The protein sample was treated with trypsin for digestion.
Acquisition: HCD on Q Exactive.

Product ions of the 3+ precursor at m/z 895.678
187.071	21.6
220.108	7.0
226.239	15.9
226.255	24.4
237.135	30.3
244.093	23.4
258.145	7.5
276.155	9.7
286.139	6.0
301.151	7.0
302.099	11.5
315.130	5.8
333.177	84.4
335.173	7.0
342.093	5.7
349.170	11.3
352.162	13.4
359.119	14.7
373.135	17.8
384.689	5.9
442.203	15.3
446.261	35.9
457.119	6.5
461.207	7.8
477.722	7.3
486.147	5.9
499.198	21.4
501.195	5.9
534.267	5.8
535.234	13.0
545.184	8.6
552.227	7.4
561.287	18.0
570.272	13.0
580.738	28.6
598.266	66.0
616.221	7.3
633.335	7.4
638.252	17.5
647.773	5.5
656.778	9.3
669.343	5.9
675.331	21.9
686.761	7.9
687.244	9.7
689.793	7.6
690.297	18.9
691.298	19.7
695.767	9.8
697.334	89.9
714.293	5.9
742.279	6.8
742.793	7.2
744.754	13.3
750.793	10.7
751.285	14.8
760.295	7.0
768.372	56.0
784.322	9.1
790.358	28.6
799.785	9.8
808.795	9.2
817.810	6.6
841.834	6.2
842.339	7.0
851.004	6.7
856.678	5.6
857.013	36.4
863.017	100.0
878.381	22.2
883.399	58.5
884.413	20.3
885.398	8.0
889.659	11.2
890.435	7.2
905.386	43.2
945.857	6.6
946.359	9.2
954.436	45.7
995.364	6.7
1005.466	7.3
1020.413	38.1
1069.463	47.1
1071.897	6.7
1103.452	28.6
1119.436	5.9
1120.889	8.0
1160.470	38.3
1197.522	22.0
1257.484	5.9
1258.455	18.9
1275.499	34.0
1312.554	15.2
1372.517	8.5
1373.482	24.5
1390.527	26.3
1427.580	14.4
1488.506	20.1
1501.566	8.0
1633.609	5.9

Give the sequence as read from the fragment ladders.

Precursor m/z 895.678, charge 3+, neutral mass 2684.012 Da.

Series: y; read from: C-terminus; start: water plus a proton (19.018):
y2 276.155: +257.137 = a gap that could be E + K, or R + T
y3 333.177: +57.022 = G
y4 446.261: +113.084 = L/I
y5 561.287: +115.026 = D
y6 675.331: +114.044 = N
y7 790.358: +115.027 = D
y8 905.386: +115.028 = D
y9 1020.413: +115.027 = D
y ion 1258.455: +238.042 = an unassigned stretch
y ion 1373.482: +115.027 = D
y ion 1488.506: +115.024 = D
Last y ion to whole peptide (MH+): 1196.51 = an unassigned stretch

The b series goes from the N-terminus, and its starting value is a proton (1.007):
b2 237.135: +236.128 = a gap that could be H + V
b3 352.162: +115.027 = D
b4 499.198: +147.036 = M(+15.99)
b5 598.266: +99.068 = V
b6 697.334: +99.068 = V
b7 768.372: +71.038 = A
b8 883.399: +115.027 = D
b9 954.436: +71.037 = A
b10 1069.463: +115.027 = D
b11 1197.522: +128.059 = Q
b12 1312.554: +115.032 = D
b13 1427.580: +115.026 = D

Combined: [gap 236.128]DM[+15.9949]VVADADQDD[gap 238.042]DDDNDLG[gap 257.137]. These steps give only the mass of each gap. Mass does not tell L from I, so L stands for either.

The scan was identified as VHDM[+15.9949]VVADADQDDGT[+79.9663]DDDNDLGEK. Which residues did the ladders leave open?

Gap 236.128 -> VH (236.127)
Gap 238.042 -> GT[+79.9663] (238.035)
Gap 257.137 -> EK (257.138)
Calculated mass 2684.007 Da; observed 2684.012 Da.

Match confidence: 0.99
Annotation: 187.071 int. AD | 237.135 b_2 | 244.093 int. DQ | 258.145 y_2-18 | 276.155 y_2 | 286.139 int. VAD | 302.099 int. DAD | 315.130 int. ADQ | 333.177 y_3 | 349.170 b_6(2+) | 352.162 b_3 | 359.119 int. DQD | 373.135 int. ADAD | 384.689 b_7(2+) | 442.203 b_8(2+) | 446.261 y_4 | 461.207 int. DM[+15.9949]VV | 477.722 b_9(2+) | 499.198 b_4 | 534.267 b_5-64 | 535.234 b_10(2+) | 552.227 y_10-98(2+) | 561.287 y_5 | 570.272 a_5 | 580.738 y_11-98(2+) | 598.266 b_5 | 633.335 b_6-64 | 638.252 y_12-98(2+) | 647.773 b_12-18(2+) | 656.778 b_12(2+) | 669.343 a_6 | 675.331 y_6 | 687.244 y_12(2+) | 695.767 y_13-98(2+) | 697.334 b_6 | 714.293 b_13(2+) | 744.754 y_13(2+) | 768.372 b_7 | 784.322 b_15-98(2+) | 790.358 y_7 | 799.785 y_14-18(2+) | 841.834 b_16-98(2+) | 842.339 b_16-98(2+) iso1 | 863.017 p-98(3+) | 883.399 b_8 | 890.435 b_9-64 | 905.386 y_8 | 945.857 y_18-98(2+) | 946.359 y_18-98(2+) iso1 | 954.436 b_9 | 1005.466 b_10-64 | 1020.413 y_9 | 1069.463 b_10 | 1103.452 y_10-98 | 1160.470 y_11-98 | 1197.522 b_11 | 1258.455 y_11 | 1275.499 y_12-98 | 1312.554 b_12 | 1373.482 y_12 | 1390.527 y_13-98 | 1427.580 b_13 | 1488.506 y_13 | 1633.609 y_15-98